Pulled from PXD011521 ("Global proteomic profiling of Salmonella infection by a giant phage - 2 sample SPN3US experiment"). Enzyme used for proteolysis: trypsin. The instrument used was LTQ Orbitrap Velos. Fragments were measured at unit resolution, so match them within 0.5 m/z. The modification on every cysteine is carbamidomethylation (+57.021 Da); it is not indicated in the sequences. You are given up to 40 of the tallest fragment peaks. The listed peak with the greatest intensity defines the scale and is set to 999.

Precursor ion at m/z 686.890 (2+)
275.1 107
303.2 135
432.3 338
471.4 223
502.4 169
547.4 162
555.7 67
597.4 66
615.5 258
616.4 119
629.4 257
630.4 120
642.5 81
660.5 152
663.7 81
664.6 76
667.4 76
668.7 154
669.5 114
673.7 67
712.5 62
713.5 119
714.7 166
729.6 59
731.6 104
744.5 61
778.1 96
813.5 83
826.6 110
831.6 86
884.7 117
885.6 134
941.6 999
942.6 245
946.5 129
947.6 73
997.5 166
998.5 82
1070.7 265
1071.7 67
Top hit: [Acetyl]-IFEPLALTTGIR
Certainty: unlikely, 35%
Could also be: other - likely, 65%
Precursor neutral mass: 1371.765 Da
Fragment matches: {"y9": 941.6, "b3": 432.3, "y10": 1070.7, "y9 M+1": 942.6, "y9 2+": 471.4, "y5": 547.4, "y6": 660.5, "b2": 303.2, "b6": 713.5, "b7": 826.6, "a2": 275.1, "y7": 731.6, "b5 or y6-H2O": 642.5, "y10 M+1": 1071.7}